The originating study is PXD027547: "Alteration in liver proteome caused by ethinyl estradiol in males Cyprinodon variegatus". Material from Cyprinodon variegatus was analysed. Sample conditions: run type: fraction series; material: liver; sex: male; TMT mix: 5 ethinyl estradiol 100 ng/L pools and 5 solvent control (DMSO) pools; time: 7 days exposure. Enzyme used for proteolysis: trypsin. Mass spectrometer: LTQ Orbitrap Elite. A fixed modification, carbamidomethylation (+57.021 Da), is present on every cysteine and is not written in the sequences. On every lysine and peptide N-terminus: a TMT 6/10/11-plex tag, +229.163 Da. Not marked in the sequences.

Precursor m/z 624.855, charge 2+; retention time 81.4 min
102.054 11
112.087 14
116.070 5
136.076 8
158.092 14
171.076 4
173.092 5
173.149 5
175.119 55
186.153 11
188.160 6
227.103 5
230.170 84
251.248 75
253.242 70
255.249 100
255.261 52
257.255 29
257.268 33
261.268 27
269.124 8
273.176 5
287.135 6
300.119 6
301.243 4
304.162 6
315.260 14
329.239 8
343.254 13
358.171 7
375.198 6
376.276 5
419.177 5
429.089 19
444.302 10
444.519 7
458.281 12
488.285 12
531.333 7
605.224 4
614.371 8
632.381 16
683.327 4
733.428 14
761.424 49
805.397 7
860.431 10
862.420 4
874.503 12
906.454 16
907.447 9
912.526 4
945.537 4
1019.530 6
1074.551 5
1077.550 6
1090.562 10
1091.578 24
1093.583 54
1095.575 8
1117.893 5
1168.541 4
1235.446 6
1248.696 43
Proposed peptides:
1. LTSTELAER (99%)
Modifications: only the fixed ones | Elemental formula: C50[13C]4H94N13[15N]O19 | Monoisotopic mass: 1247.6924 Da | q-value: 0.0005 | Precursor neutral mass: 1247.695 Da | Residues whose order the peaks leave open: none
Fragment annotation: immonium E = 102.054, immonium R-NH3 = 112.087, y1-NH3 = 158.092, y1 = 175.119, tag ion = 230.170, y2-NH3 = 287.135, y2 = 304.162, a1 = 315.260, b1 = 343.254, y3-NH3 = 358.171, y3 = 375.198, int. TSTE = 419.177, b2 = 444.302, y4 = 488.285, b3 = 531.333, b4-H2O = 614.371, b4 = 632.381, a5 = 733.428, b5 = 761.424, y7 = 805.397, b6 = 874.503, y8 = 906.454, b7 = 945.537, precursor = 1248.696